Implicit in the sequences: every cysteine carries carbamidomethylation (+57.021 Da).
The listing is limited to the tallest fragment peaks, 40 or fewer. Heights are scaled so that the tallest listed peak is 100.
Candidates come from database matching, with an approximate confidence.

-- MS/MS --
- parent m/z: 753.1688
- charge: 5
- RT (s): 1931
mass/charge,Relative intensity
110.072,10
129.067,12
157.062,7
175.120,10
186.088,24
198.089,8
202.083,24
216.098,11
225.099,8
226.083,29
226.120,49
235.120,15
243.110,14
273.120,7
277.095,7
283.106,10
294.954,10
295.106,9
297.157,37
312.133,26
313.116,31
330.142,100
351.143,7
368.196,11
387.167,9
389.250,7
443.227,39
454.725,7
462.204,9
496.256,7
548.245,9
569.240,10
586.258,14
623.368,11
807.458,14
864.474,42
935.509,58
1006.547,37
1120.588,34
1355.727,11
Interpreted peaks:
330.142: b3
935.509: y9
226.120: int. QP
864.474: y8
443.227: b4
297.157: int. PQA
1006.547: y10
1120.588: y11
313.116: b3-NH3
312.133: b3-H2O
186.088: int. GQ
202.083: b2
235.120: int. PH
243.110: int. QN
807.458: y7
129.067: int. AG
368.196: int. PQAA
216.098: int. SQ
623.368: y5
175.120: y1
110.072: H immonium
387.167: int. SGQN
225.099: int. SH
198.089: int. SQ-H2O
389.250: y3
273.120: int. SGQ
496.256: b5-H2O
Proposed peptide: NSQIASGQNQPQAAAGSHQLSM(ox)GQPHNAAGPSPHTLR
Est. probability: 0.90
PTMs: oxidation on M22; Elemental formula: C154H245N55O54S; Monoisotopic mass: 3760.7837 Da; Intensity explained: 82%; Bond coverage: 11 of 36; Taxon: Homo sapiens

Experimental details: The sample comes from Homo sapiens. Fragmentation was done with HCD.